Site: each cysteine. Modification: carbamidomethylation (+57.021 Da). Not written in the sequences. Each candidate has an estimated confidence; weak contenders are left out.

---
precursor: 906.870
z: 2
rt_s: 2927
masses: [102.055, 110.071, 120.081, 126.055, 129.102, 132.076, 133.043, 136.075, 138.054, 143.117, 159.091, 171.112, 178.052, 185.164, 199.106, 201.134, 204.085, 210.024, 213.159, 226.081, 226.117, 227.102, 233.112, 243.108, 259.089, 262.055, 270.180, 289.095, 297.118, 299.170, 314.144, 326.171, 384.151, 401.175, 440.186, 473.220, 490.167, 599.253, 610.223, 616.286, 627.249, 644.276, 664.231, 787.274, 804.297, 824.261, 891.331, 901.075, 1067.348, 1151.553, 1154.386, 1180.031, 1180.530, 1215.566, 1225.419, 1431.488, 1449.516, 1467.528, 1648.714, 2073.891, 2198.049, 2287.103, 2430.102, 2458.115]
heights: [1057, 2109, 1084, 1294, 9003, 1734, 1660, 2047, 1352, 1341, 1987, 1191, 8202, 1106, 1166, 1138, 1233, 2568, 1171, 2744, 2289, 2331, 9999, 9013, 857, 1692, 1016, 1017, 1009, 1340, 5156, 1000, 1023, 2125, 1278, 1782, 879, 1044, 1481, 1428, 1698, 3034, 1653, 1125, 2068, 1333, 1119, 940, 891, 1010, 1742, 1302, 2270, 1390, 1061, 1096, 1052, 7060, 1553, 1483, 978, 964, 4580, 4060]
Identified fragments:
133.04: imm(C(cam))
159.09: imm(W)
226.08: b2-NH3
233.11: y2
243.11: b2
270.18: int GIV
297.12: b3-NH3
299.17: int QGI
314.14: b3
384.15: b4-NH3
401.18: b4
440.19: b5-H2O
627.25: b6-NH3
644.28: b6
787.27: b7-NH3
804.30: b7
891.33: b8
1449.52: b14-H2O
1467.53: b14
Possible peptides: {"NQASGWCSSSGCQGIVD": "confident, 99%"}
Modified residues: only the fixed ones
Theoretical neutral mass: 1811.7203 Da
Bond coverage: 8 of 16
Taxon: Mus musculus

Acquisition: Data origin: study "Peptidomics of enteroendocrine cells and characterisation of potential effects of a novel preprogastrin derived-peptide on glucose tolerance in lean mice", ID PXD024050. Species sampled: Mus musculus. The peptides went into the measurement without being digested by a protease. Instrument for these spectra: Q Exactive.